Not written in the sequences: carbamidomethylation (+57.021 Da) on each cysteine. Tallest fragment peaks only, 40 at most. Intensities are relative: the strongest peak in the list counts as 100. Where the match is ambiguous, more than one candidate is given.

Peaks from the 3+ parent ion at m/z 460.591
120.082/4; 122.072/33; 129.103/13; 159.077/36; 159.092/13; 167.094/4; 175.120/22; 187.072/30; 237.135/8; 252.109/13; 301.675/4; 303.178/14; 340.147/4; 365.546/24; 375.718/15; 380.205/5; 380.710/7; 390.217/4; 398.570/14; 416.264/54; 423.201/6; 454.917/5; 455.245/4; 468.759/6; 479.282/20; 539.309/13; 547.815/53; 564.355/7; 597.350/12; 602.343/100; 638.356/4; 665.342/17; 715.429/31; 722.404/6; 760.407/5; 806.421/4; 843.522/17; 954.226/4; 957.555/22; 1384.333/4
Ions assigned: y(1) +R 175.120, y(2) +Q 303.178, y(3) +L 416.264, y(4) +W 602.343, y(4)++ 301.675, y(5) +L 715.429, y(6) +K 843.522, y(7) +N 957.555, y(7)++ 479.282, y(8)++ +H 547.815, y(8)+++ 365.546, y(9)++ +V 597.350, y(9)+++ 398.570, b(2) +DA 187.072, b(4) +VH 423.201, b(6) +NK 665.342, y(8)-NH3++ 539.309, b(7)-H2O 760.407, b(7)-H2O++ 380.710, a(2) 159.077, p-NH3+++ 454.917, internal VH 237.135, internal HN 252.109, internal HNK 380.205, imm. W 159.092
Sequence: DAVHNKLWLQR, probability 0.99
Elemental formula: C62H98N20O16 | Bond coverage: 9 of 10 | Precursor neutral mass: 1378.751 Da | Residues the ladder does not order: D1-A2

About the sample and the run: The sample was sourced from Homo sapiens. Conditions of this sample: strain: MDA-MB-231 bone tropic 1833 subclone; material: conditioned medium (secretome); treatment: hypoxia (1% oxygen); time: 24 h; medium: serum-free DMEM; method: label-free. The proteins had been digested by trypsin. The experiment used HCD for fragmentation.